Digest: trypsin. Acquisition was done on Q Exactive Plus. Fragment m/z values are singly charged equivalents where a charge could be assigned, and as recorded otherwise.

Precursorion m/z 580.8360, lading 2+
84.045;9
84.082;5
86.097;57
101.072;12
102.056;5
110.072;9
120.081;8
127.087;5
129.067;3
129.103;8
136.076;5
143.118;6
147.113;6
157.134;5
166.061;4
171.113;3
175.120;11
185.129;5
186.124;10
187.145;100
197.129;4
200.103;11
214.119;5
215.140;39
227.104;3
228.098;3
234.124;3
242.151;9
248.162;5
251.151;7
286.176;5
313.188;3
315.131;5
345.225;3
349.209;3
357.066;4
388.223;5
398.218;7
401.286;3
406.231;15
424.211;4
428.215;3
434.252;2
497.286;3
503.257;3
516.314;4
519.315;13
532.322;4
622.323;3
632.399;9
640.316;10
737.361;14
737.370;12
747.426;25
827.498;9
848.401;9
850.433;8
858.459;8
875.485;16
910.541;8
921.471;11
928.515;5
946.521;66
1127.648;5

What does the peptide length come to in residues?
A total of 11 residues.

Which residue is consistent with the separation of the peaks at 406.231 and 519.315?
Taking the difference yields 113.084, in agreement with leucine or isoleucine (L/I), residue mass 113.084.

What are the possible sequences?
{"TLAQDILGTTK": "probable, 90%"}

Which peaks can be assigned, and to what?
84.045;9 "imm Q-NH3"
84.082;5 "imm K-NH3"
86.097;57 "imm L/I"
101.072;12 "imm Q"
102.056;5 "?"
110.072;9 "?"
120.081;8 "?"
127.087;5 "?"
129.067;3 "?"
129.103;8 "y1-H2O"
136.076;5 "?"
143.118;6 "internal-LG-CO"
147.113;6 "y1"
157.134;5 "internal-LA-CO"
166.061;4 "?"
171.113;3 "internal-LG"
175.120;11 "?"
185.129;5 "internal-LA"
186.124;10 "?"
187.145;100 "a2"
197.129;4 "b2-H2O"
200.103;11 "internal-AQ"
214.119;5 "?"
215.140;39 "b2"
227.104;3 "?"
228.098;3 "?"
234.124;3 "?"
242.151;9 "?"
248.162;5 "y2"
251.151;7 "?"
286.176;5 "b3"
313.188;3 "internal-LAQ"
315.131;5 "internal-AQD"
345.225;3 "?"
349.209;3 "y3"
357.066;4 "?"
388.223;5 "y4-H2O"
398.218;7 "?"
401.286;3 "?"
406.231;15 "y4"
424.211;4 "?"
428.215;3 "internal-LAQD"
434.252;2 "?"
497.286;3 "?"
503.257;3 "?"
516.314;4 "?"
519.315;13 "y5"
532.322;4 "?"
622.323;3 "?"
632.399;9 "y6"
640.316;10 "?"
737.361;14 "?"
737.370;12 "?"
747.426;25 "y7"
827.498;9 "?"
848.401;9 "?"
850.433;8 "?"
858.459;8 "y8-NH3"
875.485;16 "y8"
910.541;8 "?"
921.471;11 "?"
928.515;5 "y9-H2O"
946.521;66 "y9"
1127.648;5 "?"